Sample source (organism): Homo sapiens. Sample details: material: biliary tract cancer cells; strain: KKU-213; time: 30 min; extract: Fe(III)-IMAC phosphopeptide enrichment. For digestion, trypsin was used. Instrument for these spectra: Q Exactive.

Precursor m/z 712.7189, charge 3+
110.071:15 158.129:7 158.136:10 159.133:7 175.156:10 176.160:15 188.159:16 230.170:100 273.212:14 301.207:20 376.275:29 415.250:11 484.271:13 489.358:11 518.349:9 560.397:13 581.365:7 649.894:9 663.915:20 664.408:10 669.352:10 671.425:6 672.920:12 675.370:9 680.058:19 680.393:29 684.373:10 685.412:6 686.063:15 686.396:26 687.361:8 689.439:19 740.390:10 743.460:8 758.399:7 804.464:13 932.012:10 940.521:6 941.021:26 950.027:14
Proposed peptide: (tmt)-ANS(ph)GQAHK(tmt)DEALK(tmt)
Assignment confidence: 99%
Could also be: none
Modified residues: a TMT 6/10/11-plex tag on the N-terminus, phosphorylation on S3, a TMT 6/10/11-plex tag on K8 and a TMT 6/10/11-plex tag on K13; Chemical formula: C80[13C]12H154N22[15N]3O30P; Precursor error: +0.2 ppm; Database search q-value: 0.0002; Organism: Homo sapiens; Residues the ladder does not order: S3-Q5
Assignments:
- y1, 376.275
- y2, 489.358
- y3, 560.397
- y4, 689.439
- y5, 804.464
- y6 2+, 581.365
- y7 2+, 649.894
- y8 2+, 685.412
- b1, 301.207
- b2, 415.250
- y4-H2O, 671.425
- b3-H3PO4, 484.271
- b5-H3PO4, 669.352
- b6-H3PO4, 740.390
- b9-H3PO4 2+, 675.370
- a1, 273.212
- parent-H3PO4 3+, 680.058
- immonium H, 110.071
- whole tag, 230.170
- parent-H3PO4 3+ isotope, 680.393